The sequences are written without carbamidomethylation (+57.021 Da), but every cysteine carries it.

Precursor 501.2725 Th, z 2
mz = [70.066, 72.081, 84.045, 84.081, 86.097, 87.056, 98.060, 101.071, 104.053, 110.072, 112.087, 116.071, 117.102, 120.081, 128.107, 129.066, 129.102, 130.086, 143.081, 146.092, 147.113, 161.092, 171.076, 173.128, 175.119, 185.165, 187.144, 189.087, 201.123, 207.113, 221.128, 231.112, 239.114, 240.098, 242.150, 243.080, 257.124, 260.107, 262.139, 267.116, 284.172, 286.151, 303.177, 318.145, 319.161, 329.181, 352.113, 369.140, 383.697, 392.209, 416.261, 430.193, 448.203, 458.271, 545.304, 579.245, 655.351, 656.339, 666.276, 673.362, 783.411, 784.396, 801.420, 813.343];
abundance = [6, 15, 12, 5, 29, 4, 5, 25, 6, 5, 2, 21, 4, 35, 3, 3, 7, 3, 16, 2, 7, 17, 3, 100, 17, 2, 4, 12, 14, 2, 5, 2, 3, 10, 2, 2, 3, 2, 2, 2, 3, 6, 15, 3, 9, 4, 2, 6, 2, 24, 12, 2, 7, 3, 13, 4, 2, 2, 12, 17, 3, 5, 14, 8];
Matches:
  SIQQELQR, probability 99%
Chemical formula: C41H72N14O15; Monoisotopic mass: 1000.5302 Da; Mass error: +0.3 ppm; Intensity explained: 54%; Backbone bonds with an ion: 6 of 7; Protein: Acyl-coenzyme A oxidase (acox1, A0A8C4HZJ5); Protein positions: 507-514; Order not fixed by the main ion series: S1-I2
Ion assignments: 175.119 [y1], 303.177 [y2], 416.261 [y3], 545.304 [y4], 673.362 [y5], 801.420 [y6], 201.123 [b2], 329.181 [b3], 286.151 [y2-NH3], 655.351 [y5-H2O], 656.339 [y5-NH3], 783.411 [y6-H2O], 784.396 [y6-NH3], 392.209 [y6-H2O++], 173.128 [a2], 242.150 [IQ internal], 257.124 [QQ internal], 84.045 [imm(E-H2O)], 86.097 [imm(L/I)], 101.071 [imm(Q)], 112.087 [imm(R-NH3)]
Looks chimeric with: STFSMEGDK (2+, m/z 501.22): 147.113 [y1], 189.087 [b2], 262.139 [y2], 319.161 [y3], 448.203 [y4], 579.245 [y5], 666.276 [y6], 813.343 [y7]

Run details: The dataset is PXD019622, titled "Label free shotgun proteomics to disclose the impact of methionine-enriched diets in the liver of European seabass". The sample was taken from Dicentrarchus labrax. Sample details: material: liver; time: 85 days of feeding. The digestion used trypsin. Which instrument? Q Exactive.